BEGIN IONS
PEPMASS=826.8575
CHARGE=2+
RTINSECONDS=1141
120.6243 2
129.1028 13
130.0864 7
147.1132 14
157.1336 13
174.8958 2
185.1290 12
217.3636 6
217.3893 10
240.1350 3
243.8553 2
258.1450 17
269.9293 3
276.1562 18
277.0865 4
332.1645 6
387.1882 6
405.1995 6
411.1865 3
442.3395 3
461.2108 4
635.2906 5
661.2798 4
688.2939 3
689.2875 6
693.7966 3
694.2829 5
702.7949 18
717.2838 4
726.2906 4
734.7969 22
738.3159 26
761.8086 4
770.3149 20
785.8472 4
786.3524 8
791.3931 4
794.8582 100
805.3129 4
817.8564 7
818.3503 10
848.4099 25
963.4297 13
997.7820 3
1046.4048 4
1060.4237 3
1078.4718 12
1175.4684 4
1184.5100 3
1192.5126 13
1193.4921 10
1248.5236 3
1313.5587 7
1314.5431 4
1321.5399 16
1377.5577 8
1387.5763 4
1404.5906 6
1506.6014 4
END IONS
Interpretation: IAM[Oxidation]ENDDGRTEEEK (99%)
PTMs: oxidation on M3
Monoisotopic mass: 1651.6995 Da
Mass error: +0.5 ppm
Bond coverage: 12 of 13
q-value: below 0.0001
From protein: Ataxin-2-like protein (Atxn2l, Q7TQH0)
Precursor neutral mass: 1651.700 Da
Peaks accounted for: 129.10: y1-H2O, 130.09: y1-NH3, 147.11: y1, 157.13: a2, 185.13: b2, 258.15: y2-H2O, 276.16: y2, 277.09: int M[Oxidation]E, 332.16: b3, 387.19: y3-H2O, 405.20: y3, 461.21: b4, 635.29: y5, 661.28: y11++, 689.29: b12++, 702.79: y12-CH4SO++, 726.29: y12-NH3++, 734.80: y12++, 738.32: y13-CH4SO++, 761.81: y13-NH3++, 770.31: y13++, 791.39: y6, 794.86: parent-CH4SO++, 805.31: b7, 817.86: parent-H2O++, 818.35: parent-NH3++, 848.41: y7, 963.43: y8, 1078.47: y9, 1175.47: y10-NH3, 1192.51: y10, 1248.52: b11, 1313.56: b12-CH4SO, 1321.54: y11, 1377.56: b12, 1404.59: y12-CH4SO, 1506.60: b13

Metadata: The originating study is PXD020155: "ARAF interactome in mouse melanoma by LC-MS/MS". Sample origin: Mus musculus. NP40 lysis; anti-ARAF immunoprecipitation with protein-A magnetic beads; on-bead trypsin/LysC digestion; C18 StageTip desalting; nanoLC on a 50 cm C18 column; Q Exactive HF-X, data-dependent top-20 HCD, label-free. Conditions of this sample: strain: NRAS-mutated mouse melanoma cells; material: cultured melanoma cells; medium: HAM F-12 with 10% fetal bovine serum; extract: anti-ARAF immunoprecipitation, on-bead tryptic digest. Proteolysis was carried out with trypsin. Which instrument and fragmentation? Q Exactive HF-X and HCD.